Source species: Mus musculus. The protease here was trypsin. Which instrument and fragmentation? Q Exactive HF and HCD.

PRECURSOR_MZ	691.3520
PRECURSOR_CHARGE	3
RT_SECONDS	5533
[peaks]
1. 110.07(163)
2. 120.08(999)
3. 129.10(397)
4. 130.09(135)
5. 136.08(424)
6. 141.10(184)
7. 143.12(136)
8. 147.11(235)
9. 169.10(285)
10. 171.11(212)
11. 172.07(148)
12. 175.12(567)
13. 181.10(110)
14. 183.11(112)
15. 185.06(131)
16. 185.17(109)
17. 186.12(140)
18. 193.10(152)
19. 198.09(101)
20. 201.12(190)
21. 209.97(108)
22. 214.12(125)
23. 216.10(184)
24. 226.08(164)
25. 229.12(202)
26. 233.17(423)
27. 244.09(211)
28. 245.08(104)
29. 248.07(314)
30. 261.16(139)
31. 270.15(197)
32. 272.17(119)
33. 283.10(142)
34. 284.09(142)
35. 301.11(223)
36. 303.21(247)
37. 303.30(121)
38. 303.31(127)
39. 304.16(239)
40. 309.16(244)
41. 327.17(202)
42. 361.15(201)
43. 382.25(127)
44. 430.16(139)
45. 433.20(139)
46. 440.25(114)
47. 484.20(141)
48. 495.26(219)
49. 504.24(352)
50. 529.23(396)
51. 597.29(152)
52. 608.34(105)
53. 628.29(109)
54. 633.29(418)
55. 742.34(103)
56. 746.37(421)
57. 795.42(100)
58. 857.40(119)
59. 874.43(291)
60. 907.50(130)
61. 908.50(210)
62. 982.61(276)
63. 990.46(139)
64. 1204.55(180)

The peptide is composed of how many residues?
Residue count: 18.

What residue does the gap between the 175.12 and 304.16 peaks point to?
The gap equals 129.04 and corresponds to glutamate (E), which has a residue mass of 129.04.

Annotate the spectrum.
120.08  imm F
175.12  y1
233.17  a2
261.16  b2
270.15  internal APT
304.16  y2
309.16  internal PTQ-H2O
327.17  internal PTQ
433.20  y3
440.25  internal PTQL
495.26  internal PAPTQ
504.24  y4
608.34  internal PAPTQL
633.29  y5
746.37  y6
857.40  y7-NH3
874.43  y7
1204.55  y10

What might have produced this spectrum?
FLPAPTQLSQDQLEAEER [99%]

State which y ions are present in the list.
y1, y2, y3, y4, y5, y6, y7 and y10.

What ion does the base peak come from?
Peak at m/z 120.08, assigned imm F: the immonium ion of phenylalanine.

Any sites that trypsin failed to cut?
Zero.